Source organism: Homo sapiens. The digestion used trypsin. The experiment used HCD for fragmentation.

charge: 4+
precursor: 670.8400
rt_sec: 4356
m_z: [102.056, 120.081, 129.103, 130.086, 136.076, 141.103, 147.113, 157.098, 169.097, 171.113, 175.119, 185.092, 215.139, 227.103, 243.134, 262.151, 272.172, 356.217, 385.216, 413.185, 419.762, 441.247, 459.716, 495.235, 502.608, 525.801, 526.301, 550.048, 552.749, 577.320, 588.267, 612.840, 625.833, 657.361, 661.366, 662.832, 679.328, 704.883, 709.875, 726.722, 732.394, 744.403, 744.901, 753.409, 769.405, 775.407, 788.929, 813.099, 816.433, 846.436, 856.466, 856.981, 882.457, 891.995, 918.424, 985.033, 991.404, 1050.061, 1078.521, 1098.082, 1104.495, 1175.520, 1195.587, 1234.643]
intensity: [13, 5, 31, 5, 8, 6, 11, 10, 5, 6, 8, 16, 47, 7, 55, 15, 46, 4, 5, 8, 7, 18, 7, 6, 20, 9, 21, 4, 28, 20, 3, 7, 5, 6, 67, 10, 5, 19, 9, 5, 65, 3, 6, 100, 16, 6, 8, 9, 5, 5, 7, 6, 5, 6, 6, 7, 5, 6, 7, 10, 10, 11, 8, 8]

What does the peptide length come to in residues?
Residues: 25.

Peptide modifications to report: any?
Modifications to report: none.

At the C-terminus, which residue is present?
It is arginine (R).

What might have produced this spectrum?
IGEKMETEADAPSPAPSLGERLEPR - 0.99

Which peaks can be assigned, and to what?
[(102.056, "Imm-E"), (141.103, "AP-CO internal"), (157.098, "PS-CO internal"), (169.097, "AP internal"), (171.113, "b2"), (175.119, "y1"), (185.092, "PS internal"), (215.139, "LE-CO internal"), (227.103, "EP internal"), (243.134, "LE internal"), (272.172, "y2"), (385.216, "y10^3+"), (441.247, "y12^3+"), (459.716, "b8^2+"), (495.235, "b9^2+"), (502.608, "y14^3+"), (552.749, "b10^2+"), (577.320, "y10^2+"), (588.267, "b11^2+"), (612.840, "y11^2+"), (661.366, "y12^2+"), (704.883, "y13^2+"), (744.403, "y14-H2O^2+"), (744.901, "y14-NH3^2+"), (753.409, "y14^2+"), (788.929, "y15^2+"), (846.436, "y16^2+"), (856.466, "y7"), (918.424, "b8"), (1104.495, "b10"), (1175.520, "b11")]